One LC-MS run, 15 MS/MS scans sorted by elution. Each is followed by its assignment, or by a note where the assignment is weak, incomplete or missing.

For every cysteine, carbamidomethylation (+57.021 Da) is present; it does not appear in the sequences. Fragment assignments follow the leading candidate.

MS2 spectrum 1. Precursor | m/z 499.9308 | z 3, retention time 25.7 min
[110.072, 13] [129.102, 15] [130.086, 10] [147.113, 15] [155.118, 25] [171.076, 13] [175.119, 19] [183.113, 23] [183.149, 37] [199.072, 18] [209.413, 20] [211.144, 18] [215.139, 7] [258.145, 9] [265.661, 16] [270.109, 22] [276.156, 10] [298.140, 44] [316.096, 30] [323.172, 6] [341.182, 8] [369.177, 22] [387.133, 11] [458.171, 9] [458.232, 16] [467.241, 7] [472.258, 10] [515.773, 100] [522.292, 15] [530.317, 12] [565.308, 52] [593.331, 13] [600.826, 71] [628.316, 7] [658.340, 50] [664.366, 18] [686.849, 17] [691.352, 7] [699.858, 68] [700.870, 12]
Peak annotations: 175.119 is y1, 530.317 is y4, 265.661 is y4++, 323.172 is y5++, 472.258 is y8++, 515.773 is y9++, 565.308 is y10++, 600.826 is y11++, 658.340 is y12++, 686.849 is y13++, 183.113 is b2, 298.140 is b3, 369.177 is b4, 628.316 is y5-NH3, 155.118 is a2, 341.182 is a4, 258.145 is internal AVS
Rank 1: [+26.0157]-VGDAVSAQVDAQRR
Probability: 80%
Alternative assignments: another sequence or form (prob. 20%)
Precursor neutral mass: 1496.771 Da

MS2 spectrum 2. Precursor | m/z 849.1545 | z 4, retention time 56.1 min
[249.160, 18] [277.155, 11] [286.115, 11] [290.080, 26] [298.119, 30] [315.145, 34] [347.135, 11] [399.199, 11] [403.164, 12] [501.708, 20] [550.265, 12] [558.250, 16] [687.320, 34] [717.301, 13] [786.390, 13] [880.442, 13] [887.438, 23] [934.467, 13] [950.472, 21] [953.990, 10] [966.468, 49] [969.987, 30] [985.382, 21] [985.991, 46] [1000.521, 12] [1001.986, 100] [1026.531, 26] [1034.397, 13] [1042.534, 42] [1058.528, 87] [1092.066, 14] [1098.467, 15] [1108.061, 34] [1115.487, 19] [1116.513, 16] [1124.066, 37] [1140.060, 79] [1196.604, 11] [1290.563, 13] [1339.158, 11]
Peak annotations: 550.265 is y4, 687.320 is y5, 786.390 is y6, 887.438 is y7, 1000.521 is y8, 880.442 is y14++, 966.468 is y16++, 1001.986 is y17++, 1058.528 is y18++, 1140.060 is y19++, 1196.604 is y20++, 1339.158 is y23++, 315.145 is b2, 717.301 is b5, 1115.487 is b9, 934.467 is y16-CH4SO++, 969.987 is y17-CH4SO++, 1026.531 is y18-CH4SO++, 1108.061 is y19-CH4SO++, 298.119 is b2-NH3, 985.382 is b8-NH3, 1098.467 is b9-NH3, 249.160 is internal LY-CO, 277.155 is internal LY, 286.115 is internal GNN, 290.080 is internal CE, 347.135 is internal W[+31.9898]Q, 399.199 is internal LGNN, 403.164 is internal CEL
Rank 1: WQCELGNNLYIAGDM[+15.9949]LRDEVLTVHW[+31.9898]QGK
Probability: 40%
Alternative assignments: another sequence or form (prob. 60%)
Precursor neutral mass: 3392.589 Da

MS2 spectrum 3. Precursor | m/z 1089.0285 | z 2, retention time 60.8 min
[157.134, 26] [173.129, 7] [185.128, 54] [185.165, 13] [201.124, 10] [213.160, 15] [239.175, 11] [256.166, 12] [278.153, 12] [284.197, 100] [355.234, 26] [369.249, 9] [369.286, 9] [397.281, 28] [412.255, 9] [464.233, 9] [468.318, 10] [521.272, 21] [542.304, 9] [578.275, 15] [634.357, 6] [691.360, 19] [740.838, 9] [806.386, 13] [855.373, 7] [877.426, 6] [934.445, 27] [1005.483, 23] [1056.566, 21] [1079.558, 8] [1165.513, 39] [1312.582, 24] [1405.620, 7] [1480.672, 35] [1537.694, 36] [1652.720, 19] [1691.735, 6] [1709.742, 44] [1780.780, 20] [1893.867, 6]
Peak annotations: 278.153 is y2, 464.233 is y3, 578.275 is y4, 691.360 is y5, 806.386 is y6, 877.426 is y7, 934.445 is y8, 1005.483 is y9, 1165.513 is y10, 1312.582 is y11, 1480.672 is y13, 740.838 is y13++, 1537.694 is y14, 1652.720 is y15, 1709.742 is y16, 855.373 is y16++, 1780.780 is y17, 1893.867 is y18, 185.128 is b2, 284.197 is b3, 397.281 is b4, 468.318 is b5, 1691.735 is y16-H2O, 157.134 is a2, 369.286 is a4, 185.165 is internal IV-CO, 213.160 is internal IV
Rank 1: AIVLAGN[+0.9840]GPAFCAGADLNWMK
Probability: 99%
Modified residues: deamidation on N7
Error: -1.0 ppm
Bonds covered: 17 of 20
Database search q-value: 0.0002
Precursor neutral mass: 2176.042 Da

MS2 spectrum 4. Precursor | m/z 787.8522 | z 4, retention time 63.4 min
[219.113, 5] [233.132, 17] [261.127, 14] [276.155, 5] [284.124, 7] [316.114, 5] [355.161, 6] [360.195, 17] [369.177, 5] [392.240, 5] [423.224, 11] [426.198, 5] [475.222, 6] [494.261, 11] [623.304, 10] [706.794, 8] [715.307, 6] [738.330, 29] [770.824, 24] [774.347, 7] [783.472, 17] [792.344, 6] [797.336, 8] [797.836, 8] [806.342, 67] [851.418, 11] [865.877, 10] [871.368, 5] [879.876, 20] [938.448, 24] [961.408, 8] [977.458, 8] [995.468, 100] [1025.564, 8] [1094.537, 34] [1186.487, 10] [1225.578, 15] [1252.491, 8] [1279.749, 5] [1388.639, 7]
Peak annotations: 276.155 is y2, 423.224 is y3, 494.261 is y4, 623.304 is y5, 738.330 is y6, 851.418 is y7, 938.448 is y8, 995.468 is y9, 1094.537 is y10, 1225.578 is y11, 1388.639 is y12, 261.127 is b2, 360.195 is b3, 475.222 is b4, 1186.487 is b10, 706.794 is b12++, 770.824 is b13++, 806.342 is b14++, 879.876 is b15++, 961.408 is b16++, 977.458 is y9-H2O, 797.336 is b14-H2O++, 797.836 is b14-NH3++, 871.368 is b15-NH3++, 233.132 is a2, 219.113 is internal AF, 316.114 is internal DEA, 355.161 is internal PEQ, 426.198 is internal PEQA
Rank 1: M[+15.9949]LVDGECDHLPEQAFYMVGSIDEAFEK selected as M+2
Probability: 99%
Modified residues: oxidation on M1
Bonds covered: 18 of 26
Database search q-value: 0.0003
Precursor neutral mass: 3147.380 Da (M+2 peak)

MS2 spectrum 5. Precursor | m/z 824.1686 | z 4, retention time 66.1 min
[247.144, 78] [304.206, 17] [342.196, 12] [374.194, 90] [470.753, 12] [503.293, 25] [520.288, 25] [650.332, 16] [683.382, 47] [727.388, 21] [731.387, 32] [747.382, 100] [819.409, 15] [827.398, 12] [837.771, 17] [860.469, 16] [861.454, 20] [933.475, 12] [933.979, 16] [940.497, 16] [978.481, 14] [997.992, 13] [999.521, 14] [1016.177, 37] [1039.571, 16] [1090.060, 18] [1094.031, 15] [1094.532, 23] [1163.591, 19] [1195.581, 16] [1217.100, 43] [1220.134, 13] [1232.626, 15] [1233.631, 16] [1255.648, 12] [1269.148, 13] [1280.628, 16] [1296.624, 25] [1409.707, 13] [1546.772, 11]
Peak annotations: 503.293 is y4, 650.332 is y5, 747.382 is y6, 374.194 is y6++, 860.469 is y7, 1195.581 is y10, 1296.624 is y11, 1409.707 is y12, 1546.772 is y13, 1233.631 is y21++, 1269.148 is y22++, 978.481 is y26+++, 1016.177 is y27+++, 247.144 is b2, 827.398 is b8, 1217.100 is b22++, 683.382 is y6-CH4SO, 342.196 is y6-CH4SO++, 1232.626 is y11-CH4SO, 933.475 is b17-H2O++, 819.409 is precursor-H2O++++, 933.979 is b17-H2O++ M+1
Rank 1: FVLSN[+0.9840]GHASMLQYALLHLTGYDLPM[+15.9949]SQLR selected as M+1
Probability: 90%
Modified residues: deamidation on N5 and oxidation on M25
Bonds covered: 12 of 28
Precursor neutral mass: 3292.645 Da (M+1 peak)

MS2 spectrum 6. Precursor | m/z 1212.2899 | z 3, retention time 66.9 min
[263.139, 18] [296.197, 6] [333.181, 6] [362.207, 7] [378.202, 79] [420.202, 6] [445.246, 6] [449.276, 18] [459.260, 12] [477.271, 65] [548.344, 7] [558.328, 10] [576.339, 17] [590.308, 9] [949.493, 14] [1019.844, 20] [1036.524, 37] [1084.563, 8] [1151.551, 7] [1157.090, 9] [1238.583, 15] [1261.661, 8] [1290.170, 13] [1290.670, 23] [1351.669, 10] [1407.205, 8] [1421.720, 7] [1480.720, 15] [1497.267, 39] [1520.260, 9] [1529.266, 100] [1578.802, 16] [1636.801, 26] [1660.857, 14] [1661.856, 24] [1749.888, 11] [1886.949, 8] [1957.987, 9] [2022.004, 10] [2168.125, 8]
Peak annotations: 420.202 is y3, 590.308 is y5, 949.493 is y8, 1036.524 is y9, 1151.551 is y10, 1238.583 is y11, 1351.669 is y12, 1480.720 is y13, 1636.801 is y15, 1749.888 is y16, 1886.949 is y17, 1957.987 is y18, 2168.125 is y20, 1084.563 is y20++, 1261.661 is y24++, 1290.170 is y25++, 1407.205 is y27++, 1529.266 is y29++, 1578.802 is y30++, 378.202 is b3, 477.271 is b4, 576.339 is b5, 1497.267 is y29-CH4SO++, 1520.260 is y29-H2O++, 459.260 is b4-H2O, 558.328 is b5-H2O, 449.276 is a4, 548.344 is a5, 263.139 is internal YV, 296.197 is internal VVP, 362.207 is internal YVV, 1290.670 is y25++ M+1
Rank 1: TLYVVPFSM[+15.9949]GPLGSPIAHIGVELSDSPYVAVNMR selected as M+2
Probability: 99%
Modified residues: oxidation on M9
Bonds covered: 19 of 33
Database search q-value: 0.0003
Precursor neutral mass: 3633.848 Da (M+2 peak)

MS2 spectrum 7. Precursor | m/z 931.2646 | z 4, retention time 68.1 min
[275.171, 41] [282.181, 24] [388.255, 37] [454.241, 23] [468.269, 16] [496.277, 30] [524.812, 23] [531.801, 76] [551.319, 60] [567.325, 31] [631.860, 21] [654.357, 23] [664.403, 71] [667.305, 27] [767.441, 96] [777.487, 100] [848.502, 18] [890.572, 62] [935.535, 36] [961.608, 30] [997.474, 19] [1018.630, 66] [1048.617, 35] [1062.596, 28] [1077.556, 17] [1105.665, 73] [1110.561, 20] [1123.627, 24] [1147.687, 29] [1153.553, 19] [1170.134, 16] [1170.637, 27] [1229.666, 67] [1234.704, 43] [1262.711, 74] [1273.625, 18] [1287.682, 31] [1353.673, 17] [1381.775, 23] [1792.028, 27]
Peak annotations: 275.171 is y3, 388.255 is y4, 551.319 is y5, 664.403 is y6, 777.487 is y7, 890.572 is y8, 961.608 is y9, 1018.630 is y10, 1105.665 is y11, 1234.704 is y12, 1381.775 is y13, 1792.028 is y17, 1123.627 is y22++, 1229.666 is y24++, 654.357 is b6, 767.441 is b7, 935.535 is b9, 468.269 is b9++, 1048.617 is b10, 524.812 is b10++, 1147.687 is b11, 1262.711 is b12, 631.860 is b12++, 1170.134 is b23++, 282.181 is internal IPA, 454.241 is internal PNNK, 496.277 is internal PAIVD, 567.325 is internal PNNKI, 1170.637 is b23++ M+1
Rank 1: ISPNNKIPAIVDPDGPDGKPISLFESGAILLYLAGK selected as M+2
Probability: 99%
Modified residues: none
Bonds covered: 19 of 35
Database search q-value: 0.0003
Precursor neutral mass: 3721.029 Da (M+2 peak)

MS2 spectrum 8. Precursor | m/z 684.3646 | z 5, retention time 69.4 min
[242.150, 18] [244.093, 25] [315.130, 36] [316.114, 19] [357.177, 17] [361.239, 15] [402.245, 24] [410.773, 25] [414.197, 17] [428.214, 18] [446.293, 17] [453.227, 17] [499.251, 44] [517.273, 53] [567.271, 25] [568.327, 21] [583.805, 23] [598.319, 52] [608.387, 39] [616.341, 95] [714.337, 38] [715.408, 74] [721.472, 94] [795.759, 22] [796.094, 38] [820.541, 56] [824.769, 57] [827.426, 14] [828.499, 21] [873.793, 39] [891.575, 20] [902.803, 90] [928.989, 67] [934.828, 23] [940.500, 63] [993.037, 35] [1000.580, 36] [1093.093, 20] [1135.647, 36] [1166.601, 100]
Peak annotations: 453.227 is y3, 567.271 is y4, 714.337 is y5, 827.426 is y6, 940.500 is y7, 1166.601 is y9, 583.805 is y9++, 928.989 is y15++, 1093.093 is y18++, 795.759 is y20+++, 824.769 is y21+++, 873.793 is y22+++, 902.803 is y23+++, 242.150 is b3, 357.177 is b4, 428.214 is b5, 499.251 is b6, 598.319 is b7, 244.093 is internal GDA, 315.130 is internal GDAA, 796.094 is y20+++ M+1
Rank 1: ALGDAAVLSFSAESIKPLITEHPELIFNFMR selected as M+1
Probability: 99%
Modified residues: none
Bonds covered: 17 of 30
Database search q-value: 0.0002
Precursor neutral mass: 3416.787 Da (M+1 peak)

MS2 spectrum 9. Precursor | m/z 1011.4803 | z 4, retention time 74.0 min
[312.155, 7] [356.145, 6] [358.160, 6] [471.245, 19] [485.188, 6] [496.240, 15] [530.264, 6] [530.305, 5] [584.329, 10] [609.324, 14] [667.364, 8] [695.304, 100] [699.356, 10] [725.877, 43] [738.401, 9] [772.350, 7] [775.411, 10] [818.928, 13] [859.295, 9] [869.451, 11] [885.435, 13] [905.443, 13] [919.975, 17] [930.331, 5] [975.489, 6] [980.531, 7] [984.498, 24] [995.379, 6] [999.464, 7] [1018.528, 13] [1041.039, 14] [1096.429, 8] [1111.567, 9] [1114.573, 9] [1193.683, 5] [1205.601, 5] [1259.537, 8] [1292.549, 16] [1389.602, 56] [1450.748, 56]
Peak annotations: 530.305 is y4, 667.364 is y5, 738.401 is y6, 980.531 is y8, 1111.567 is y9, 1450.748 is y12, 725.877 is y12++, 775.411 is y13++, 818.928 is y14++, 869.451 is y15++, 919.975 is y16++, 984.498 is y17++, 1041.039 is y18++, 1114.573 is y19++, 471.245 is b4, 584.329 is b5, 699.356 is b6, 885.435 is b7, 1259.537 is b11, 975.489 is y17-H2O++, 1205.601 is y21-H2O++, 356.145 is internal PEE, 358.160 is internal DLE, 485.188 is internal PEEE
Rank 1: IDLEIDWGSDDPEEEAFLETTSVPELMELAHNQLR selected as M+1
Probability: 99%
Modified residues: none
Bonds covered: 18 of 34
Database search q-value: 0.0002
Precursor neutral mass: 4041.892 Da (M+1 peak)

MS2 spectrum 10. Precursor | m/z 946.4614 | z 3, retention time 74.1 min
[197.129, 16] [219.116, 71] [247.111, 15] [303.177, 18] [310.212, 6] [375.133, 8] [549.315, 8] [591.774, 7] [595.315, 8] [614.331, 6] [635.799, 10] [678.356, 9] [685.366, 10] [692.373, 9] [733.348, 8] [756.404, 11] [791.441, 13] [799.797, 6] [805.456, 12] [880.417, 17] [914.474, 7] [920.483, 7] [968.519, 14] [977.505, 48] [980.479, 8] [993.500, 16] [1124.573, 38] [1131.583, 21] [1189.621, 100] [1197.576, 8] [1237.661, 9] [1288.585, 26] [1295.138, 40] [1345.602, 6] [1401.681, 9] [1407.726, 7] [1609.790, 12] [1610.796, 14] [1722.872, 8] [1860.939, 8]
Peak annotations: 692.373 is y5, 805.456 is y6, 968.519 is y7, 1131.583 is y8, 1407.726 is y10, 1609.790 is y12, 1722.872 is y13, 1295.138 is y21++, 247.111 is b2, 219.116 is a2, 1610.796 is y12 M+1
Rank 1: M[+15.9949]VPVEEGAFHLSDYIYYIQEFIR selected as M+2
Probability: 90%
Modified residues: oxidation on M1
Bonds covered: 8 of 22
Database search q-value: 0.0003
Precursor neutral mass: 2836.362 Da (M+2 peak)

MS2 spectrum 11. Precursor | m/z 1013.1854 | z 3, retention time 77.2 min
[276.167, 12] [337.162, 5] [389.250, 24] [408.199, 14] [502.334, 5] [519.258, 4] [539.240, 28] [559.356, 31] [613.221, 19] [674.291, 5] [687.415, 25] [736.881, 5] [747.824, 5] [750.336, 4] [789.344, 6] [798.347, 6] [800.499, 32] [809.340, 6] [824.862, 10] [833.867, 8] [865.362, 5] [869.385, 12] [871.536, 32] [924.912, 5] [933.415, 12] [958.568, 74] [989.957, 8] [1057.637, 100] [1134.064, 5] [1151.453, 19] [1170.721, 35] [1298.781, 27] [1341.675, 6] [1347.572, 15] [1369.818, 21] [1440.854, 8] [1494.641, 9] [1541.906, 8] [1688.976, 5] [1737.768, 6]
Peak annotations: 276.167 is y2, 389.250 is y3, 502.334 is y4, 559.356 is y5, 687.415 is y6, 800.499 is y7, 871.536 is y8, 958.568 is y9, 1057.637 is y10, 1170.721 is y11, 1298.781 is y12, 1369.818 is y13, 1440.854 is y14, 1541.906 is y15, 1688.976 is y16, 337.162 is b4, 408.199 is b5, 539.240 is b6, 750.336 is b8, 865.362 is b9, 1151.453 is b12, 1347.572 is b14, 674.291 is b14++, 1494.641 is b15, 747.824 is b15++, 798.347 is b16++, 833.867 is b17++, 1737.768 is b18, 869.385 is b18++, 933.415 is b19++, 989.957 is b20++, 1341.675 is y26-NH3++, 789.344 is b16-H2O++, 824.862 is b17-H2O++, 613.221 is internal PNN[+0.9840]GND
Rank 1: GAHAAMPNN[+0.9840]GNDPVFTAAQIVSALQGIITR selected as M+2
Probability: 85%
Alternative assignments: another sequence or form (prob. 15%)
Modified residues: deamidation on N9
Bonds covered: 21 of 29
Precursor neutral mass: 3036.534 Da (M+2 peak)

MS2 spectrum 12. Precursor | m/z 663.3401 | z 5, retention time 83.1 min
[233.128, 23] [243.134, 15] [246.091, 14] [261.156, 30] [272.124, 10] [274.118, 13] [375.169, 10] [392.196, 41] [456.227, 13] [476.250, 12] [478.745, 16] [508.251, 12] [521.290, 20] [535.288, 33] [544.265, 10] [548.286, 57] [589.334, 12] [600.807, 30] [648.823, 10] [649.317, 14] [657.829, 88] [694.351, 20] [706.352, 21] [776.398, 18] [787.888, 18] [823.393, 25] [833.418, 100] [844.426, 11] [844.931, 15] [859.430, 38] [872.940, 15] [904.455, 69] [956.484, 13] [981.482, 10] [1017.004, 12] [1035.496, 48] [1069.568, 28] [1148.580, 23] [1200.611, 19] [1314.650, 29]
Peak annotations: 261.156 is y2, 392.196 is y3, 548.286 is y5, 776.398 is y7, 833.418 is y8, 904.455 is y9, 1035.496 is y10, 1148.580 is y11, 243.134 is b2, 859.430 is b7, 956.484 is b8, 478.745 is b8++, 1069.568 is b9, 535.288 is b9++, 1200.611 is b10, 600.807 is b10++, 1314.650 is b11, 657.829 is b11++, 706.352 is b12++, 787.888 is b13++, 844.426 is b14++, 872.940 is b15++, 375.169 is y3-NH3, 648.823 is b11-H2O++, 649.317 is b11-NH3++, 981.482 is b17-NH3++, 1017.004 is b18-NH3++, 246.091 is internal MN, 272.124 is internal DGV, 456.227 is internal PLMN, 844.931 is b14++ M+1
Rank 1: IETRFPDPLMNPYLGFSALLMAGLDGVMNK selected as M+2
Probability: 99%
Modified residues: none
Bonds covered: 18 of 29
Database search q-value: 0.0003
Precursor neutral mass: 3311.664 Da (M+2 peak)

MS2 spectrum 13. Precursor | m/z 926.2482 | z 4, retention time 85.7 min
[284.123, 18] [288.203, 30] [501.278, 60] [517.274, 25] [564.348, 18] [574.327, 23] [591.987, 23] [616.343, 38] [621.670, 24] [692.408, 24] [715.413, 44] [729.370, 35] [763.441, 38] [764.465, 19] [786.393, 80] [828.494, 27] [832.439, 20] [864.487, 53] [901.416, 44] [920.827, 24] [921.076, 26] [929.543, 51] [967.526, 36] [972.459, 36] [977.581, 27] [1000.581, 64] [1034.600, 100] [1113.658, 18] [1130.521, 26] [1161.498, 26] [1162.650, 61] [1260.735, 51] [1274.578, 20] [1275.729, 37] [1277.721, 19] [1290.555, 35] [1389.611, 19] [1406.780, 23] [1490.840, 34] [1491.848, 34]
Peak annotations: 288.203 is y2, 564.348 is y4, 692.408 is y5, 763.441 is y6, 864.487 is y7, 977.581 is y8, 1034.600 is y9, 1162.650 is y10, 1275.729 is y11, 1406.780 is y12, 1490.840 is b14, 284.123 is internal PAD, 1491.848 is b14 M+1
Rank 1: VMPADIVVRLPDAIPFDTAAAMMLQGLTAQYLIR selected as M+1
Probability: 90%
Modified residues: none
Bonds covered: 11 of 33
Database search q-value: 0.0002
Precursor neutral mass: 3700.964 Da (M+1 peak)

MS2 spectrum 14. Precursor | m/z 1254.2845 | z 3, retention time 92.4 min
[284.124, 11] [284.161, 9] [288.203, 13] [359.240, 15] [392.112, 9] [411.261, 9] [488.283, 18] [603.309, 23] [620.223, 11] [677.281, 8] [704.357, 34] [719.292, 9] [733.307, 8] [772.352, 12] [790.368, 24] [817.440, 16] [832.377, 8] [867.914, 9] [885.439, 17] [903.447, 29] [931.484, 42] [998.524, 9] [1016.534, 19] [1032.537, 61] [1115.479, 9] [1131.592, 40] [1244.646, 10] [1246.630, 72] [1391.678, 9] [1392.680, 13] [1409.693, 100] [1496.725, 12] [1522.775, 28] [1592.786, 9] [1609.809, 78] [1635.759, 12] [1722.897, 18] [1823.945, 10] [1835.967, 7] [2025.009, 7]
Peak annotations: 288.203 is y2, 359.240 is y3, 488.283 is y4, 603.309 is y5, 704.357 is y6, 817.440 is y7, 931.484 is y8, 1032.537 is y9, 1131.592 is y10, 1246.630 is y11, 1409.693 is y12, 1522.775 is y13, 1609.809 is y14, 1722.897 is y15, 1823.945 is y16, 790.368 is b7, 903.447 is b8, 1016.534 is b9, 1244.646 is b11, 1391.678 is b12, 1635.759 is b14, 1592.786 is y14-NH3, 411.261 is b4-H2O, 772.352 is b7-H2O, 885.439 is b8-H2O, 998.524 is b9-H2O, 392.112 is internal M[+15.9949]ED, 1392.680 is b12 M+1
Rank 1: LITTMDDILDLM[+15.9949]EDVAETISLYDVTNLTDEALR selected as M+3
Probability: 99%
Modified residues: oxidation on M12
Bonds covered: 21 of 32
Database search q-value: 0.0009
Precursor neutral mass: 3759.832 Da (M+3 peak)

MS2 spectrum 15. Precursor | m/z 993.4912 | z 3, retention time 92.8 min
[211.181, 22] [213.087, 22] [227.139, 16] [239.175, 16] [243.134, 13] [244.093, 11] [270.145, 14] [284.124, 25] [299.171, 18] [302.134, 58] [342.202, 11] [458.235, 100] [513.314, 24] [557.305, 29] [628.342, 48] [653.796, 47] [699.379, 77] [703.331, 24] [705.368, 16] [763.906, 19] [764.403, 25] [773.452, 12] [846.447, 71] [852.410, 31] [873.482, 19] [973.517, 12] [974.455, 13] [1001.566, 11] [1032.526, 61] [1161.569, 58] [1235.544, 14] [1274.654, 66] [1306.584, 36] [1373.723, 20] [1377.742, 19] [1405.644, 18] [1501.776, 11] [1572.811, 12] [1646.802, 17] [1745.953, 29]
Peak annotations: 302.134 is y3, 458.235 is y4, 557.305 is y5, 628.342 is y6, 699.379 is y7, 846.447 is y8, 1032.526 is y9, 1161.569 is y10, 1274.654 is y11, 1373.723 is y12, 1501.776 is y13, 1572.811 is y14, 342.202 is b3, 1235.544 is b11, 1306.584 is b12, 1405.644 is b13, 284.124 is y3-H2O, 974.455 is b9-H2O, 213.087 is internal PD, 243.134 is internal LE, 244.093 is internal DQ, 299.171 is internal QAV
Rank 1: LLDTSDM[+15.9949]TVDQAVAQVLEWFAAVRPDA selected as M+1
Probability: 99%
Modified residues: oxidation on M7
Bonds covered: 15 of 26
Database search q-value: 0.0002
Precursor neutral mass: 2977.452 Da (M+1 peak)

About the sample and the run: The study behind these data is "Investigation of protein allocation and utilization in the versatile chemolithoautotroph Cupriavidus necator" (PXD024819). In terms of species, the sample is from Cupriavidus necator H16. Recorded for this sample: strain: H16 (DSM 428); genome: GCA_000009285.2; material: whole cells; setting: chemostat steady state; medium: minimal medium, ammonium limitation (fructose carbon source); dilution rate: 0.20 per hour. The protein sample was treated with trypsin for digestion. The mass spectrometer used was Q Exactive HF, with HCD as the fragmentation method.